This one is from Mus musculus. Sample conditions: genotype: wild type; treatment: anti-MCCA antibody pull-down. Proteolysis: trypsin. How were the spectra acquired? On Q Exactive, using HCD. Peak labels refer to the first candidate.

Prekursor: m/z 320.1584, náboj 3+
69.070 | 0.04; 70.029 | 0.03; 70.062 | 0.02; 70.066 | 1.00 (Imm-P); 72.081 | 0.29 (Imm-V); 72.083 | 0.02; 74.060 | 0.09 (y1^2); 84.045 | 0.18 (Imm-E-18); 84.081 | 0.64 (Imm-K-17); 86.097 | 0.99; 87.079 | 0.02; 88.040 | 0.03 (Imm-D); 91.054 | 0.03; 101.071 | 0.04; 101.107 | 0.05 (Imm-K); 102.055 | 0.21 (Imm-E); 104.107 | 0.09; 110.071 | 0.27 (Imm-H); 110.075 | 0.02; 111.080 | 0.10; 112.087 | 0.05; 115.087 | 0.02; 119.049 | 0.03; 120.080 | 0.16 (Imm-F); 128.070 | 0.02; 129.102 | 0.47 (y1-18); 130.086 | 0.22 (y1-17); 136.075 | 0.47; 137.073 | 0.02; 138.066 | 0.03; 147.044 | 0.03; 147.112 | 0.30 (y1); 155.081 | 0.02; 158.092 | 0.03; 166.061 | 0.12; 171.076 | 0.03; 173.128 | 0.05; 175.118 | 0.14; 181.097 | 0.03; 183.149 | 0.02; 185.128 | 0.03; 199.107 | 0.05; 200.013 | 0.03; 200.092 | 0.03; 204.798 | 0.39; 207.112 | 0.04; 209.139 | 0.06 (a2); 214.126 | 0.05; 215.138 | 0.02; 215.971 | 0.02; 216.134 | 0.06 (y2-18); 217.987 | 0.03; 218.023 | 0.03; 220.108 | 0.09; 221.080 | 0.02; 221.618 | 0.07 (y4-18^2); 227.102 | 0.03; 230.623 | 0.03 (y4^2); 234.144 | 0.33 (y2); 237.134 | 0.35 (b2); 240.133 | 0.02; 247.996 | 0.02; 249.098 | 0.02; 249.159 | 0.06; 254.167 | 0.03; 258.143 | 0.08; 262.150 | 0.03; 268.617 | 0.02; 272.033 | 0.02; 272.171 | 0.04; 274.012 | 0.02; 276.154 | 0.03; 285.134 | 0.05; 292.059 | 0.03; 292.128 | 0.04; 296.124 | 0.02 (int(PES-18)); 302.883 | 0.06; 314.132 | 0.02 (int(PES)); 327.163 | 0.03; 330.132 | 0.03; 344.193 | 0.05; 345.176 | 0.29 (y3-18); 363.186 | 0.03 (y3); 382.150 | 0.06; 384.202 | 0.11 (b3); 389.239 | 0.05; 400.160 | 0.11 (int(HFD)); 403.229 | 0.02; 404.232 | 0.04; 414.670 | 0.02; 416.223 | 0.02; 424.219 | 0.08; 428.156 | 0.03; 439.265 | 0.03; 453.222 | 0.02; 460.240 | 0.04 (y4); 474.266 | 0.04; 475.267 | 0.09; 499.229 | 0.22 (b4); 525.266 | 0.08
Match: VHFDPESK
Estimated probability: 0.99
PTMs: none | Error: -2.3 ppm | Share of listed intensity explained: 55% | Cleavages seen: 6 of 7 | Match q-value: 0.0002 | From protein: Elongation factor G, mitochondrial (Gfm1, Q8K0D5) | Order not shown by the fragments: V1-H2